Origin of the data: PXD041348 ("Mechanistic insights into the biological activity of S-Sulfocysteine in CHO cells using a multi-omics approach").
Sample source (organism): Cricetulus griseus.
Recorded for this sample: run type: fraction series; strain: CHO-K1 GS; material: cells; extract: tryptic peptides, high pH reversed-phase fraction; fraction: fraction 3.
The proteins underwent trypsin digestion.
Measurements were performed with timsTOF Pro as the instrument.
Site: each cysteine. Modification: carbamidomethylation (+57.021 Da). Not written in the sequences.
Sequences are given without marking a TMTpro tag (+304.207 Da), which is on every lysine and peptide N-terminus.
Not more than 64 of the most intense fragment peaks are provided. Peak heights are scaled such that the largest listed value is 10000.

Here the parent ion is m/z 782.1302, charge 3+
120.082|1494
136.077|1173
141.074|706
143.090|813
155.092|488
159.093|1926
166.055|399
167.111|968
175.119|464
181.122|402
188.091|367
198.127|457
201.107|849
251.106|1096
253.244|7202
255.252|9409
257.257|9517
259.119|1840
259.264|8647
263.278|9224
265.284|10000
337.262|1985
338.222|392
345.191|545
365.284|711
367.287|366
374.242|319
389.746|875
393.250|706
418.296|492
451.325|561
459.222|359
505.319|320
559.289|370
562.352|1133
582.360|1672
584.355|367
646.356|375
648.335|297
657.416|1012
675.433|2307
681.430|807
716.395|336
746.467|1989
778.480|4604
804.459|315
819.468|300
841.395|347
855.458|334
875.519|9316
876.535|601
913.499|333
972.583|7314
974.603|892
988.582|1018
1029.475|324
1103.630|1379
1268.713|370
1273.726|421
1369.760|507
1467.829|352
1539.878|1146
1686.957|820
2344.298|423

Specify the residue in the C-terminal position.
K, that is, lysine.

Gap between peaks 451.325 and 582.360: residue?
Subtraction gives 131.035, which matches the residue mass of methionine (M) (131.040).

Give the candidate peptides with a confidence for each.
1. LGSIAEIDLGVPPPVMK, probability 99%

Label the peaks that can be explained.
y(4)^2+: 389.746
b(1): 418.296
y(1): 451.325
b(3): 562.352
y(2): 582.360
b(4)-H2O: 657.416
b(4): 675.433
y(3): 681.430
b(5): 746.467
y(4): 778.480
b(6): 875.519
y(6): 972.583
b(7): 988.582
b(8): 1103.630
b(10): 1273.726

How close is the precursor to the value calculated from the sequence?
Theoretical m/z = 782.1317, thus error = -1.9 ppm.

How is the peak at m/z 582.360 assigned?
Ion y(2) is the peak at m/z 582.360: the last 2 residues (MK), charge 1+.